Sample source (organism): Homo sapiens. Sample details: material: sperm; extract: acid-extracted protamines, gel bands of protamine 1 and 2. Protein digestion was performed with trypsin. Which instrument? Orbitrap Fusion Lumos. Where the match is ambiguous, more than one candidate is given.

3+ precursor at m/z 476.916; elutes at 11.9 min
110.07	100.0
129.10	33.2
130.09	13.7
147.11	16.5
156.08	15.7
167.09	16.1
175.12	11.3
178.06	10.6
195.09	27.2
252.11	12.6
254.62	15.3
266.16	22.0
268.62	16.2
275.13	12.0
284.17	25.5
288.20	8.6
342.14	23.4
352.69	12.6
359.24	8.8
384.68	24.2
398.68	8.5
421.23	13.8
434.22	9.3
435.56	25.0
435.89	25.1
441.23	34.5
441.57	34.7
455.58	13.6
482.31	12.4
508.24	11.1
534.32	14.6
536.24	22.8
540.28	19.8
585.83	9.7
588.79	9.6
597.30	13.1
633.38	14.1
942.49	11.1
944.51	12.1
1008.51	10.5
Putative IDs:
1) GHFH[Carbamidomethyl]M[Oxidation]IVIHHK - moderate
2) GH[Carbamidomethyl]FHM[Oxidation]IVIHHK - very weak
Observed mass: 1427.726 Da
Fragment matches under the best match:
- imm. H, 110.07
- y1-H2O, 129.10
- y1-NH3, 130.09
- y1, 147.11
- a2, 167.09
- b2, 195.09
- y2-H2O, 266.16
- b4++, 268.62
- int HH, 275.13
- y2, 284.17
- b5++, 342.14
- b6++, 398.68
- y3, 421.23
- p-CH4SO+++, 455.58
- a4, 508.24
- y4, 534.32
- b4, 536.24
- y5, 633.38
- b8-CH4SO, 944.51
- b8, 1008.51